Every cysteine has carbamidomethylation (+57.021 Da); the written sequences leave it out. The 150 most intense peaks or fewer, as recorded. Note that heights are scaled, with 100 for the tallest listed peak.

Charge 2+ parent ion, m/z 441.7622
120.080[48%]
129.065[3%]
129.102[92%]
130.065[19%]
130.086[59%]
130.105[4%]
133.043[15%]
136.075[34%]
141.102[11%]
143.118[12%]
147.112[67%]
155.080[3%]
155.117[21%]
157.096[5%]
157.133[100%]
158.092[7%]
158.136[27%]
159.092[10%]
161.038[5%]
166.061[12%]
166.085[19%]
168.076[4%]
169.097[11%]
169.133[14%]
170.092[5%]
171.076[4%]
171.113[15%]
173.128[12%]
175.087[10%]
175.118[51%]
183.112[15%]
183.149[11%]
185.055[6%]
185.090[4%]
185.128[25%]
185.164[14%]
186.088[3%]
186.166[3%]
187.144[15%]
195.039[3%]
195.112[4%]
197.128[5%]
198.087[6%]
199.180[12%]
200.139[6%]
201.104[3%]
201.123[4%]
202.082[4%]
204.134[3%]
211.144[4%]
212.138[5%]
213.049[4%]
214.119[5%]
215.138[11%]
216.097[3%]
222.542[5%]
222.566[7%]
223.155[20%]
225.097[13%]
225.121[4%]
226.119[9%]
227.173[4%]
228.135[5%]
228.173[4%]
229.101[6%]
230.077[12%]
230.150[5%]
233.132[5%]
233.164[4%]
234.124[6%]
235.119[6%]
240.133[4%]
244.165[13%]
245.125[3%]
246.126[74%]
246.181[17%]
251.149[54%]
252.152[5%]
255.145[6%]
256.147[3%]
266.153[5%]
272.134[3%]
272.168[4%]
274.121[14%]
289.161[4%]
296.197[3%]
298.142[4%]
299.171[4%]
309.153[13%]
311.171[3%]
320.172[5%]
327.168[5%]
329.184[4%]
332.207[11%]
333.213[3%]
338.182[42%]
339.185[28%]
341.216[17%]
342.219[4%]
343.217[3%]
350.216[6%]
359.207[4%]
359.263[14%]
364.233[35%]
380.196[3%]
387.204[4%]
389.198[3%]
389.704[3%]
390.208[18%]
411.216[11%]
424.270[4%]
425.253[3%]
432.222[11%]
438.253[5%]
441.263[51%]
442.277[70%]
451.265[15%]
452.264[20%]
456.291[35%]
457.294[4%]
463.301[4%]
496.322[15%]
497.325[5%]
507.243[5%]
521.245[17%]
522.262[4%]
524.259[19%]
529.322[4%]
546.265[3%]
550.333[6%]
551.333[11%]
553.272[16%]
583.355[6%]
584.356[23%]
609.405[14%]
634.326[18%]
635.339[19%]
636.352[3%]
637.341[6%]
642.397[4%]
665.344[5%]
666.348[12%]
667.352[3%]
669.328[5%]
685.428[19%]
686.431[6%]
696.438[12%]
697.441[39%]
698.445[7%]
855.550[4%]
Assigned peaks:
- y1 +K, 147.112
- y2 +V, 246.181
- y3 +I, 359.263
- y4 +H, 496.322
- y5 +I, 609.405
- b2 +CL, 274.121
- b3 +I, 387.204
- b4 +H, 524.259
- b5 +I, 637.341
- y1-H2O, 129.102
- y1-NH3, 130.086
- a1, 133.043
- a2, 246.126
- a3, 359.207
- y1-H2O isotope, 130.105
- y4 isotope, 497.325
Proposed peptide: CLIHIVK (prob. 0.99)
Modified residues: only the fixed ones
Chemical formula: C40H71N11O9S
Calculated mass: 881.5157 Da
Precursor mass error: -6.6 ppm
Backbone bonds with an ion: 5 of 6
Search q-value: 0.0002
Protein's organism: Mus musculus
Precursor neutral mass: 881.510 Da

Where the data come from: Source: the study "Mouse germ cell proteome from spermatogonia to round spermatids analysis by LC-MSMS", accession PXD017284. Organism: Mus musculus. Recorded for this sample: material: male germ cells; fraction: fraction 5. Proteins were subjected to digestion with trypsin. Instrument and fragmentation method: Q Exactive HF, HCD.